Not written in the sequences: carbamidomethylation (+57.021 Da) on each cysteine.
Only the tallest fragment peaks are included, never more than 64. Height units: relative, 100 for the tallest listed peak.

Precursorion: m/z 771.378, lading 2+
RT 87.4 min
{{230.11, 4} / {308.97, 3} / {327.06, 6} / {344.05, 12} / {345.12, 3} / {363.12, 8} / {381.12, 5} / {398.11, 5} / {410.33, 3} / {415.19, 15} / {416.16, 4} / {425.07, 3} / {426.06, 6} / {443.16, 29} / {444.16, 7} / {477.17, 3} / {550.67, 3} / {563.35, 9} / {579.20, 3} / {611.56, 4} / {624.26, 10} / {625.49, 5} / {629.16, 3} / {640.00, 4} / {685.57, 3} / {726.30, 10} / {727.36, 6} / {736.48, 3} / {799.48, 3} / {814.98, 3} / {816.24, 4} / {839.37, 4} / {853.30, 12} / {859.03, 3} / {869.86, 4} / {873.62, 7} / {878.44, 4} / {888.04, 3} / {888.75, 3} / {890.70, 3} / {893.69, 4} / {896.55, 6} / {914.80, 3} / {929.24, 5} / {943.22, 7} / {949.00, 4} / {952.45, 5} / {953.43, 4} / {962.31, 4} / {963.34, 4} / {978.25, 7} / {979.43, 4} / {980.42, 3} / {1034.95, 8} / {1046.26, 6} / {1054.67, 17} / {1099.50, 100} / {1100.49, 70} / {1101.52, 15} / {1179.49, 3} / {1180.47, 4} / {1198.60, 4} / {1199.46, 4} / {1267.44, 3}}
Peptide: DNNVPYLYTVSKE
Probability: 99%
Mods: none
Molecular formula: C69H104N16O24
Monoisotopic mass: 1540.7409 Da
Matched intensity: 58%
Cleavages seen: 7 of 12
Protein match: H/ACA ribonucleoprotein complex subunit nhp2 (nhp2, Q9P7H0)
Position in protein: 94-106
Species: Schizosaccharomyces pombe
Measured neutral mass: 1540.741 Da
Peak labels: y9+ 1099.50, y9+ isotope 1100.49, b4+ 443.16, a4+ 415.19, b3+ 344.05, y6+ 726.30, y5+ 563.35, y3+ 363.12, y6+ isotope 727.36, b3-NH3+ 327.06, b4-NH3+ 426.06, b8+ 979.43, b2+ 230.11, b8-NH3+ 962.31, y10+ 1198.60, y7+ 839.37, b7+ 816.24, b4-H2O+ 425.07, b10+ 1179.49, b8+ isotope 980.42

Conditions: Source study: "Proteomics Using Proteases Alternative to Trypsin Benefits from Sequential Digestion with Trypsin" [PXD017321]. The biological source of the sample is Schizosaccharomyces pombe OY26. Spectra were recorded on LTQ Orbitrap Elite using CID fragmentation. Expect fragment mass errors of up to 0.5 m/z.